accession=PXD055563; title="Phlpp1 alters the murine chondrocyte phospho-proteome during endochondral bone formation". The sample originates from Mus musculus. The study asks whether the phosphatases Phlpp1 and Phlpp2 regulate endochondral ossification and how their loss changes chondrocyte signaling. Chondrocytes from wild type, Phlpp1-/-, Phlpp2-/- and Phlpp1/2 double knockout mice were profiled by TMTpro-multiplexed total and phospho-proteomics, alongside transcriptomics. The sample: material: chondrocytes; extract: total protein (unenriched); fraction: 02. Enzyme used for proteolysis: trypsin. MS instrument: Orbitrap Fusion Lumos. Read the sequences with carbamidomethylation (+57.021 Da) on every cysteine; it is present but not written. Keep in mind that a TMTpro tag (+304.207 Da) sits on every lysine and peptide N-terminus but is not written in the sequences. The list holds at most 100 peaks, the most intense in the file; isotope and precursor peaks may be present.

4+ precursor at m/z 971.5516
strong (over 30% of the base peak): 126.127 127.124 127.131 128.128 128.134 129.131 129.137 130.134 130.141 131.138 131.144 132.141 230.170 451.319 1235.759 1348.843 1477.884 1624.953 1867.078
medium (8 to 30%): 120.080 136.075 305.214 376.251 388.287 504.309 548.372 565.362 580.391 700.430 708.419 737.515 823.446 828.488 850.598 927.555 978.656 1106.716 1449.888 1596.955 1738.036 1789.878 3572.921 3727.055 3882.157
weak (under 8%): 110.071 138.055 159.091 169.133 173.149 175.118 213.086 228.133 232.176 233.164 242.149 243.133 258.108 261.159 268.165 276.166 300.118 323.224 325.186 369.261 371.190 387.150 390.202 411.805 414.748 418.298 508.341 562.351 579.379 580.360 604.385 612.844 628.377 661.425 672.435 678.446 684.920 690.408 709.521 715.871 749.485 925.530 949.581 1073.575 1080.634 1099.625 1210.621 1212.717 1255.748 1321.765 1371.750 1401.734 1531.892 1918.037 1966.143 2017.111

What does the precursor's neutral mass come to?
3882.177 Da. Working: subtract the proton mass 1.00728 from the m/z, then multiply by 4.

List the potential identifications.
KLQQELEFLEVQEEYIKDEQK (firm)

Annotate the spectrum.
tag reporter: 130.13
tag reporter: 132.14
b7: 1477.88
tag reporter: 129.13
tag reporter: 130.14
tag reporter: 128.13
tag reporter: 131.14
tag reporter: 128.13
tag reporter: 131.14
tag reporter: 127.13
tag reporter: 129.14
tag reporter: 127.12
tag reporter: 126.13
b8: 1624.95
b5: 1235.76
y1: 451.32
b10: 1867.08
b6: 1348.84
cleaved tag: 305.21
b9: 1738.04
b4: 1106.72
y3: 708.42
y4: 823.45
b3: 978.66
imm(F): 120.08
b2: 850.60
a8: 1596.96
imm(Y): 136.08
a7: 1449.89
b1: 737.52
y2: 579.38
a1: 709.52
internal-EL: 243.13
internal-QE: 258.11
y7: 1531.89
y5: 1255.75
b11: 1966.14
b1²⁺: 369.26
y11: 2017.11
y5²⁺: 628.38
internal-LEF: 390.20
y3-H2O: 690.41
y10: 1918.04
y6²⁺: 684.92
internal-VQ: 228.13
y12²⁺: 1073.58
internal-QEL: 371.19
b10-NH3²⁺: 925.53
y2-NH3: 562.35
internal-FL: 261.16
internal-FL-CO: 233.16
internal-QEE: 387.15
internal-LQ: 242.15
Likely also present: AQPVQVAEGSEPDSFWEALGGK/3 at m/z 970.84, with b2 504.31, y2 508.34, y3 565.36, y4 678.45, b4 700.43, y5 749.49, b5 828.49, b6 927.56